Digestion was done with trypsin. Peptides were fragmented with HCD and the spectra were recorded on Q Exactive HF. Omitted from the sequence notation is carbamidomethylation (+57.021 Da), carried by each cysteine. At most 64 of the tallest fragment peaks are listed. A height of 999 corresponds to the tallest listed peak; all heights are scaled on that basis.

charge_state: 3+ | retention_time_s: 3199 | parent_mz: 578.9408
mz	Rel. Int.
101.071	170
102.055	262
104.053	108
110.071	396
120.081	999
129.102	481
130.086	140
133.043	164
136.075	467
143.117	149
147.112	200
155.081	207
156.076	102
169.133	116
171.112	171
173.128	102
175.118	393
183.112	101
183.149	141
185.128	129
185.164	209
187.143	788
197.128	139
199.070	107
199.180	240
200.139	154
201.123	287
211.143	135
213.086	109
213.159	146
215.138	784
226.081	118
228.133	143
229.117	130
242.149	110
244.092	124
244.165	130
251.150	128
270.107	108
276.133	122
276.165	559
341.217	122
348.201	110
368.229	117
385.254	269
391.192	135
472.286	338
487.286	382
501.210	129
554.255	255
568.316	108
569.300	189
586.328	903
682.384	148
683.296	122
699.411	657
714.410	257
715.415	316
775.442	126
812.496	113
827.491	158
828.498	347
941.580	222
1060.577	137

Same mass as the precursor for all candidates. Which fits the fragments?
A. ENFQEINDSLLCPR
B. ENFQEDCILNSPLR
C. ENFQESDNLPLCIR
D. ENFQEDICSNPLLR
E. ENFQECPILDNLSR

B; ENFQEDCILNSPLR. The number of matched b and y ions is 2 for A, 7 for B, 2 for C, 3 for D and 2 for E.

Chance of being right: 0.99
Fragment assignments: immonium Q = 101.071 | a1+ = 102.055 | immonium F = 120.081 | immonium C(cam) = 133.043 | y1+ = 175.118 | b2-H2O+ = 226.081 | y4-NH3++ = 228.133 | b2+ = 244.092 | internal ILN = 341.217 | y3-NH3+ = 368.229 | y3+ = 385.254 | y4+ = 472.286 | b4-H2O+ = 501.210 | y5-H2O+ = 568.316 | y5-NH3+ = 569.300 | y5+ = 586.328 | y6-NH3+ = 682.384 | y6+ = 699.411 | y7+ = 812.496